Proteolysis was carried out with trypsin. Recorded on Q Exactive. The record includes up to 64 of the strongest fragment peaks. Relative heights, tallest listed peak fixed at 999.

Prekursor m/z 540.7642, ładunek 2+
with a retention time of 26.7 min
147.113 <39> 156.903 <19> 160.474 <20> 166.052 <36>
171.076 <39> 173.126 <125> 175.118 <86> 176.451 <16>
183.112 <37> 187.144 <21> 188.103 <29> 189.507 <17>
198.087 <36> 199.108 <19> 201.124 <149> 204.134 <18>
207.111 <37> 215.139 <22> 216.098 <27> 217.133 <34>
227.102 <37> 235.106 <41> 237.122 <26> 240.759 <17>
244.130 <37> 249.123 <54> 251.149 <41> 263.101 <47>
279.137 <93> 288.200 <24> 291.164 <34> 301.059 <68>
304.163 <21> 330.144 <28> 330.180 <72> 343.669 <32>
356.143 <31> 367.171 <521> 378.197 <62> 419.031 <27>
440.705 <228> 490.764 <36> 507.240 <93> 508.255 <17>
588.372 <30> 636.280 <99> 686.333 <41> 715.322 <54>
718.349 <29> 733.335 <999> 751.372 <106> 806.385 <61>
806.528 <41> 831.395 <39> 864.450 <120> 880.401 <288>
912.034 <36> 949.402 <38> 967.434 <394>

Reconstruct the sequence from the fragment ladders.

With a charge of 2+, the precursor at m/z 540.7642 amounts to 1079.514 Da as a neutral molecule.

y ions, from the C-terminus, starting at water plus a proton (19.018):
y1 147.113: +128.095 = K
y2 204.134: +57.021 = G
y3 291.164: +87.030 = S
y4 378.197: +87.033 = S
y5 507.240: +129.043 = E
y6 636.280: +129.040 = E
y7 733.335: +97.055 = P
y8 880.401: +147.066 = F
y9 967.434: +87.033 = S
Step from the last y ion to MH+: 113.09 = L/I

The sequence assigned to this spectrum is ISFPEESSGK, and its computed mass is 1079.514 Da. These steps cannot tell L from I.

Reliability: near certain, 99%
Ion assignments: 147.113 (y1), 173.126 (a2), 183.112 (b2-H2O), 199.108 (int. PE-CO), 201.124 (b2), 204.134 (y2), 207.111 (int. SF-CO), 227.102 (int. PE), 235.106 (int. SF), 291.164 (y3), 330.180 (b3-H2O), 356.143 (int. PEE), 367.171 (y7^2+), 378.197 (y4), 440.705 (y8^2+), 507.240 (y5), 636.280 (y6), 715.322 (y7-H2O), 733.335 (y7), 880.401 (y8), 967.434 (y9)